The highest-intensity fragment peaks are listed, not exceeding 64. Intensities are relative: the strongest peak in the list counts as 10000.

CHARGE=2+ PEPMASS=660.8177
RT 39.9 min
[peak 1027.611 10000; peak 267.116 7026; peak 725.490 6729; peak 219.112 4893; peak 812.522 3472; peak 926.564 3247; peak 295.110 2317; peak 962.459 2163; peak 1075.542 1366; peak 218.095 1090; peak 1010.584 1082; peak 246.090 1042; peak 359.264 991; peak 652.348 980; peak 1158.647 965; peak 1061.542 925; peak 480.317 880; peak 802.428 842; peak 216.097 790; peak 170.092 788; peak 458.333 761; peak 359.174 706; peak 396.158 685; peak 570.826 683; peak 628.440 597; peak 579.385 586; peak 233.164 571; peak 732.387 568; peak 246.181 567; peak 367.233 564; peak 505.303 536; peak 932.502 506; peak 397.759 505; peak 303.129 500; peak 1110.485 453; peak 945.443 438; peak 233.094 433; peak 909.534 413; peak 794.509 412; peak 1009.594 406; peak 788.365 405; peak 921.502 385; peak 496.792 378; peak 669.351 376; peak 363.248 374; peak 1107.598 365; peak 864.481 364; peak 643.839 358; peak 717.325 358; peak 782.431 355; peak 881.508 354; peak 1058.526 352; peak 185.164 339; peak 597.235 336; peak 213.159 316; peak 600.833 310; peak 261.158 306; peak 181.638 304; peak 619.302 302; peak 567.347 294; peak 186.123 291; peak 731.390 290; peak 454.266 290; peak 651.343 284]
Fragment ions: y6 at 731.390; y7 +A at 802.428; y8 +C[Carbamidomethyl] at 962.459; y9 +I at 1075.542; b2 +NM at 246.090; b3 +I at 359.174; y9-17 at 1058.526; a2 at 218.095
Putative IDs:
1) NMIC[Carbamidomethyl]AENLLDK: 0.90
Elemental formula: C54H93N15O19S2
Precursor mass error: -0.4 ppm
Bond coverage: 4 of 10
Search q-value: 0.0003
Organism: Saccharomyces cerevisiae
Neutral mass: 1319.621 Da
Order taken from the database: N1-M2, E6-K11

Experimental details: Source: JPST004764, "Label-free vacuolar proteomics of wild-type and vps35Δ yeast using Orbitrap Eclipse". The biological source of the sample is Saccharomyces cerevisiae. Conditions of this sample: strain: BY4741; material: isolated vacuoles; genotype: vps35 deletion; time: stationary phase. The proteins had been digested by trypsin. Setup: Orbitrap Eclipse, HCD.